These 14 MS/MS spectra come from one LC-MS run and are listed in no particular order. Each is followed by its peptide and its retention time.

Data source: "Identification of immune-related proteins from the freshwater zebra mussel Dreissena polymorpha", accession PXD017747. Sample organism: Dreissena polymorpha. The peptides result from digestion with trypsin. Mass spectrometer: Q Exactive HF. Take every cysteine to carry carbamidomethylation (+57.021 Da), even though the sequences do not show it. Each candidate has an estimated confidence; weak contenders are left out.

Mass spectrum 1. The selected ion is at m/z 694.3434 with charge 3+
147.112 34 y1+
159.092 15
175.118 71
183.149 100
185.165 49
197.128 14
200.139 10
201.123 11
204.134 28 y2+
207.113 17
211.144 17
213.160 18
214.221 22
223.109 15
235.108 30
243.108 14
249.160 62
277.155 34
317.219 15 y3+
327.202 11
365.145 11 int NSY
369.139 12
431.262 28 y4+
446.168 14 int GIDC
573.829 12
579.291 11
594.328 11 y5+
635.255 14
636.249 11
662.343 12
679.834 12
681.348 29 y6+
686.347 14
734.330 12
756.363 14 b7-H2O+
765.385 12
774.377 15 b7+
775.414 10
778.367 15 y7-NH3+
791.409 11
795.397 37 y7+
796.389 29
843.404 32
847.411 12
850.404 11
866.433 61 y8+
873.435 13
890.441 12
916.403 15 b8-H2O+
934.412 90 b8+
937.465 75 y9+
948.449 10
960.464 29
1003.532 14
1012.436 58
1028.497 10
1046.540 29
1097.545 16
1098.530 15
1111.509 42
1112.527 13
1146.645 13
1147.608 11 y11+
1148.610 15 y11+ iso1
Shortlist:
#1 KIGIDCSCPIAANSYNLGK 0.99
RT (min): 52.2

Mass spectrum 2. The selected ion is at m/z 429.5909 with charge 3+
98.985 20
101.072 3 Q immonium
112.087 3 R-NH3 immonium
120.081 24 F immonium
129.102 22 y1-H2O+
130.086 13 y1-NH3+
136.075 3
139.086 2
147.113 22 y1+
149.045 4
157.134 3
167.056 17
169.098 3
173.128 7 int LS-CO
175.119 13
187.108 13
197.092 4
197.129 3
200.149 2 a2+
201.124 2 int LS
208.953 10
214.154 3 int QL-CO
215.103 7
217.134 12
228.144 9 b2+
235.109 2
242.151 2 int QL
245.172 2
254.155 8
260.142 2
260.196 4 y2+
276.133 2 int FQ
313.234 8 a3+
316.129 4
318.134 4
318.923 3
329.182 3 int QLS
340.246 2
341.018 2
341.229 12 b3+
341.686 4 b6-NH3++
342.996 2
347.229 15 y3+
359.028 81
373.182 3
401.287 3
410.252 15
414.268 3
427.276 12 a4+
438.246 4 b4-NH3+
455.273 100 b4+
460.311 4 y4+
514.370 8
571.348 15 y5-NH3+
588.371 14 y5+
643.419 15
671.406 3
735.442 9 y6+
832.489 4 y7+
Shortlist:
#1 RALNPFQLSLK 0.99
RT (min): 58.8

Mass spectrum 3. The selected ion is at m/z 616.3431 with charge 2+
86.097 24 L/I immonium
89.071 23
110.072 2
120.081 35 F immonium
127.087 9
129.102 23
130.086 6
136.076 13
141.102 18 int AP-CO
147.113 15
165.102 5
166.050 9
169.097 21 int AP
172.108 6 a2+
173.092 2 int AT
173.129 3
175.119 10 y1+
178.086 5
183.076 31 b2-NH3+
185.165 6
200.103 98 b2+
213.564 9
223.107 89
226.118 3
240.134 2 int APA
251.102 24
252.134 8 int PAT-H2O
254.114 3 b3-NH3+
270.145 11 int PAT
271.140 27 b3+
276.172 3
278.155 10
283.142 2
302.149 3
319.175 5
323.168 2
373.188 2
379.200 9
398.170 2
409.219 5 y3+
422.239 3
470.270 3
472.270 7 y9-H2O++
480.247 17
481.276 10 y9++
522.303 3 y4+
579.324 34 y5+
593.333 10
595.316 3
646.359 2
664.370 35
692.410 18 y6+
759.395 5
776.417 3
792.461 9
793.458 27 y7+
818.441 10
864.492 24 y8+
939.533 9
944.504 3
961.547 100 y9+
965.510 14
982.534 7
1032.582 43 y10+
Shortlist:
#1 AQAPATIGLSFR 0.99
RT (min): 58.8

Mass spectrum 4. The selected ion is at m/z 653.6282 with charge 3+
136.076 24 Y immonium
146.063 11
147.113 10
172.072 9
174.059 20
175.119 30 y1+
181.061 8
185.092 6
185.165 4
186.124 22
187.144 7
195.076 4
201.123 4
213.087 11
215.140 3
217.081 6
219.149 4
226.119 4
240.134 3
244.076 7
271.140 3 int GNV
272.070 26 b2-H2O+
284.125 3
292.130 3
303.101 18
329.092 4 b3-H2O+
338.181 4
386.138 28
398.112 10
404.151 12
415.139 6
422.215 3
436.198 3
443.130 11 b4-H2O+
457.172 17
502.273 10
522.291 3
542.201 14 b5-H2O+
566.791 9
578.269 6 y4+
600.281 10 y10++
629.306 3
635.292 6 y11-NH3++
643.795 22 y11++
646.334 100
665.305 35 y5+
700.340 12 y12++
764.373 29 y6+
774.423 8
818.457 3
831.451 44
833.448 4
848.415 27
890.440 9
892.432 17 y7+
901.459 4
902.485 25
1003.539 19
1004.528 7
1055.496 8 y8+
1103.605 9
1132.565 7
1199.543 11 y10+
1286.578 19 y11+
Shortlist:
#1 ECGNVLSGSYQVSCKDR 0.99
RT (min): 37.2

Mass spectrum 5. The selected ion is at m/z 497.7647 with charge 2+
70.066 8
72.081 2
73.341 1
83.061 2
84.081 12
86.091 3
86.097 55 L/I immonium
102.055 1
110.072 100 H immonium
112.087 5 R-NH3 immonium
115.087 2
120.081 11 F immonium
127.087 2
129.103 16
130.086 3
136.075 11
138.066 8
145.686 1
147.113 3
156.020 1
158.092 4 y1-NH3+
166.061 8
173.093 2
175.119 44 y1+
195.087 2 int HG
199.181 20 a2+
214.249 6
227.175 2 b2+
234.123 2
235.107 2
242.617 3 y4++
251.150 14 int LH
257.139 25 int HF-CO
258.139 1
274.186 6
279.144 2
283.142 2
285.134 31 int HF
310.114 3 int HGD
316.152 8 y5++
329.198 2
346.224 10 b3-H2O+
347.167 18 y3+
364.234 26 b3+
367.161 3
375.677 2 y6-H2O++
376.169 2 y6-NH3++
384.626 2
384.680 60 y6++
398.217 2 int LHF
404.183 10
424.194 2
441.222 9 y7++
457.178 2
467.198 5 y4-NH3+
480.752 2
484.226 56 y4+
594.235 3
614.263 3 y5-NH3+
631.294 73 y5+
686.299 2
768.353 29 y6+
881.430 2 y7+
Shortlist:
#1 LLHFHGDR 0.99
RT (min): 20.4

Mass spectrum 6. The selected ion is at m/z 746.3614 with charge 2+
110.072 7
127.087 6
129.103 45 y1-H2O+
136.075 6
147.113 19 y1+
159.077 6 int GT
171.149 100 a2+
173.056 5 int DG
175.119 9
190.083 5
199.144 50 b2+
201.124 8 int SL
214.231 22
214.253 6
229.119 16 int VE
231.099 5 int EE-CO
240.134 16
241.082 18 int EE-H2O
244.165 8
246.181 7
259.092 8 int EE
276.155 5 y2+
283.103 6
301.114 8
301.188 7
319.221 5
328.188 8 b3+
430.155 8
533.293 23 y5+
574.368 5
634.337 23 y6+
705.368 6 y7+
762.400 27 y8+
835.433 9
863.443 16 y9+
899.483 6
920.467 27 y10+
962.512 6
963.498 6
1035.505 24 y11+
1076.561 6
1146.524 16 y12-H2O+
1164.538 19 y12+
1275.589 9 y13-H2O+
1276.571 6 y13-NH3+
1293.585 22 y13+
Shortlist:
#1 VVEEDGTGATGSLEK 0.99
RT (min): 30.8

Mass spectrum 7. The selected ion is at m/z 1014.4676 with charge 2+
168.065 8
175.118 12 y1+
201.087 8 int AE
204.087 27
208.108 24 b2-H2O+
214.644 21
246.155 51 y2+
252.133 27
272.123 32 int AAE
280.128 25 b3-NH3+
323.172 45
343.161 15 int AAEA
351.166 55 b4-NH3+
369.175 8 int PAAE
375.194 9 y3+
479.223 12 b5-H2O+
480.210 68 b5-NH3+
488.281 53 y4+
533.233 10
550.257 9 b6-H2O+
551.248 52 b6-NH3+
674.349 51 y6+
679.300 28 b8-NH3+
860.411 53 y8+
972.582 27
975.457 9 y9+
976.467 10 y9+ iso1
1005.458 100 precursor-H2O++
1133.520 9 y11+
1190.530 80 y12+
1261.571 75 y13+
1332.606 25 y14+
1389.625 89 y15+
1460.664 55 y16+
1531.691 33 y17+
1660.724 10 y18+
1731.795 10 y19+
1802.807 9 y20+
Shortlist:
#1 QPAAEAAGAAGGTDADADLEAR 0.99
RT (min): 40.1

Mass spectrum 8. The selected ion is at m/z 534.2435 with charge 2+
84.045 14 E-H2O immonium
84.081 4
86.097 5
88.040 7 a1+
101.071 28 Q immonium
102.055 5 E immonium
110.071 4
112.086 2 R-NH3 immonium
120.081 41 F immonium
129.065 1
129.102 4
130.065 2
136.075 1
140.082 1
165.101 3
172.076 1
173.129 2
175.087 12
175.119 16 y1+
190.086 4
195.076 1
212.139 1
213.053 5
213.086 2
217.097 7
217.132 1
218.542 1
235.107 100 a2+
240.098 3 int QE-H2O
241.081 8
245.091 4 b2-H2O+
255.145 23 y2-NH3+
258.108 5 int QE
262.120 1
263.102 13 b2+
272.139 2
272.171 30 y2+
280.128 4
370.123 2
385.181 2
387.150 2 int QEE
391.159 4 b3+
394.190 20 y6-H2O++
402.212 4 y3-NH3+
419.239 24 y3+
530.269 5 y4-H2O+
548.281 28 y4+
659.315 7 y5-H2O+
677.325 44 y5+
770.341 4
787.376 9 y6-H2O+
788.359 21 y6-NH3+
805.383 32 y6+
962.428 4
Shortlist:
#1 DFQEEFPR 0.99
RT (min): 52.6

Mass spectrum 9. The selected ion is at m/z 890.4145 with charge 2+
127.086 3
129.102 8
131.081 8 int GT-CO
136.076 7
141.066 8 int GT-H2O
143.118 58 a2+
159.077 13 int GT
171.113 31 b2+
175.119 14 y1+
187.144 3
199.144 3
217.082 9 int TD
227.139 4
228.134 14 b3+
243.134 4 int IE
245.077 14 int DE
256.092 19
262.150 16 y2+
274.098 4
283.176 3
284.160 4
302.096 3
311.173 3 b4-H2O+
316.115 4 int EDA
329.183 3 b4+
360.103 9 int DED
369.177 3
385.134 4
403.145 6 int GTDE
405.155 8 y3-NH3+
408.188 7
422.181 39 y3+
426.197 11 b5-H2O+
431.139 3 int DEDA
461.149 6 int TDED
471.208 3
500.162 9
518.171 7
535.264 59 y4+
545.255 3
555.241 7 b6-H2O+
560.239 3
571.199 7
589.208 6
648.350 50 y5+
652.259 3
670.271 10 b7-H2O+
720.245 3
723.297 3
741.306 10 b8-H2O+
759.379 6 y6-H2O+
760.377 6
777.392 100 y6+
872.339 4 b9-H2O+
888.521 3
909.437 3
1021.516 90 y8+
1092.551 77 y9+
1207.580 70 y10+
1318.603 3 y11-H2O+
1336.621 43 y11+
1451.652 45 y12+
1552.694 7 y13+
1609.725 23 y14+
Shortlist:
#1 GIGTDEDAMIEILCSR 0.99
RT (min): 79.8

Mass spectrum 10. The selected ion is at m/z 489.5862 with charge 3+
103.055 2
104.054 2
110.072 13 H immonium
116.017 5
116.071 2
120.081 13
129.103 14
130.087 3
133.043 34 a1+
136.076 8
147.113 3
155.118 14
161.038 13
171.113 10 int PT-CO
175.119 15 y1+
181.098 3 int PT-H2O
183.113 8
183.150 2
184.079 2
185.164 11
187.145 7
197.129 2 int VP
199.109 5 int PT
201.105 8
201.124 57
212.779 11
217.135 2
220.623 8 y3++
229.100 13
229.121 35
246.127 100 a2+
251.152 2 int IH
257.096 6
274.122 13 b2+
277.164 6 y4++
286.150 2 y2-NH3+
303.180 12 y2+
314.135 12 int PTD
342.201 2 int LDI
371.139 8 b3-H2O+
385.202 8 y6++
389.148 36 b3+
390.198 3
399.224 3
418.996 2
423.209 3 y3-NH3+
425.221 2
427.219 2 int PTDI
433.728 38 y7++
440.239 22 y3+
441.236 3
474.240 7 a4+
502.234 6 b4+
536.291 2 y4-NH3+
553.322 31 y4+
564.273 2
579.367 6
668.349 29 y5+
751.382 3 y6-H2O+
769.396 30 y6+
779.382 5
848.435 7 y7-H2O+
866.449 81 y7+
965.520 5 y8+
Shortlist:
#1 CLDIVPTDIHQR 0.99
RT (min): 48.8

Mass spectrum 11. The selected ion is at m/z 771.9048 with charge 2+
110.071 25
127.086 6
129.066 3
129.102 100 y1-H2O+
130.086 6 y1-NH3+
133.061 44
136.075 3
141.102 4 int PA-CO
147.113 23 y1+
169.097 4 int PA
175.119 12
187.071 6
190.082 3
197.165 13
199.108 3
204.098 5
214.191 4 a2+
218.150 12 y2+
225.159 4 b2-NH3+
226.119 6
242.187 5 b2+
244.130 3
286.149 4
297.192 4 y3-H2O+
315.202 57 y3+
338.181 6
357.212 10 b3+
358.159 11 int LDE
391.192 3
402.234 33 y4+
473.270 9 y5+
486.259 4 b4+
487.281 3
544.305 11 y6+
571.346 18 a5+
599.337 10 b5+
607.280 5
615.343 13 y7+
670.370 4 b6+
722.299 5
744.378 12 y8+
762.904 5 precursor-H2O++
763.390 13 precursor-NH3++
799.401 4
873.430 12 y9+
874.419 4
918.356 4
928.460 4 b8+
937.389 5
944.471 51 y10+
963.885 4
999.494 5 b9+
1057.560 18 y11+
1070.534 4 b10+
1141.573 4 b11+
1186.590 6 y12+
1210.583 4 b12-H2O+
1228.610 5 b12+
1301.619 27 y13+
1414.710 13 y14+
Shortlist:
#1 KLDEIAEEAAASPAK 0.99
RT (min): 38.5

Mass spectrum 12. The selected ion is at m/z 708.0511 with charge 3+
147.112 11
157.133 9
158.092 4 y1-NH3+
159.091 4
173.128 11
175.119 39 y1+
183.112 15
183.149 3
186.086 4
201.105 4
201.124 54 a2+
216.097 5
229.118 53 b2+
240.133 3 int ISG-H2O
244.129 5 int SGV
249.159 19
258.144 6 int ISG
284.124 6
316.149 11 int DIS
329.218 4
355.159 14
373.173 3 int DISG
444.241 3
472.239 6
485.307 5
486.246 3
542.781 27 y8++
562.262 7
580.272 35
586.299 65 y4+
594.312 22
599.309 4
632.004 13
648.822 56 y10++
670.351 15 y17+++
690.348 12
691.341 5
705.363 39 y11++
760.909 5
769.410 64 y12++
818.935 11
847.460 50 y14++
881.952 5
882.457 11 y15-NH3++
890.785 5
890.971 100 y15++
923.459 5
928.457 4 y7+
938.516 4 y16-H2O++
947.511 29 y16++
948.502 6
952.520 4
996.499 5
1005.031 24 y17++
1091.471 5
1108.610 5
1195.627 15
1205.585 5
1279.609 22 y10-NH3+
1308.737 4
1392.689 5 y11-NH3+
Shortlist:
#1 IDISGVKLPDRLNDTYFR 0.99
RT (min): 69.7

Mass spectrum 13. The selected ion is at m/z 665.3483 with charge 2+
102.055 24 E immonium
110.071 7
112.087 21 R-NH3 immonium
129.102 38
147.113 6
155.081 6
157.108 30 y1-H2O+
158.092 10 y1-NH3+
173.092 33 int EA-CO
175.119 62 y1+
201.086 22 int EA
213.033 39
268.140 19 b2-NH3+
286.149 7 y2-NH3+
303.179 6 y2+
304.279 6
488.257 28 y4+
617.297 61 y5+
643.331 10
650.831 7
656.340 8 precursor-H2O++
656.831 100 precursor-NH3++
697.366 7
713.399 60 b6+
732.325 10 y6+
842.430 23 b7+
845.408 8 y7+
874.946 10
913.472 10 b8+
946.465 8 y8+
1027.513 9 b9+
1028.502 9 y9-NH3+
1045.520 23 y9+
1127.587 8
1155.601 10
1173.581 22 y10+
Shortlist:
#1 RQVTLDEANQR 0.99
RT (min): 20.0

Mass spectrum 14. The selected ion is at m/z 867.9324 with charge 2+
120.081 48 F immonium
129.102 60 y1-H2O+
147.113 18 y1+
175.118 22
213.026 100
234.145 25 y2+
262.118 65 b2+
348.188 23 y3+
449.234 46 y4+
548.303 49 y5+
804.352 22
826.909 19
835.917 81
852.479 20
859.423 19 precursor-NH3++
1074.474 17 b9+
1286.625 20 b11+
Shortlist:
#1 FNFGNDHNKIVTNSK 0.99
RT (min): 31.4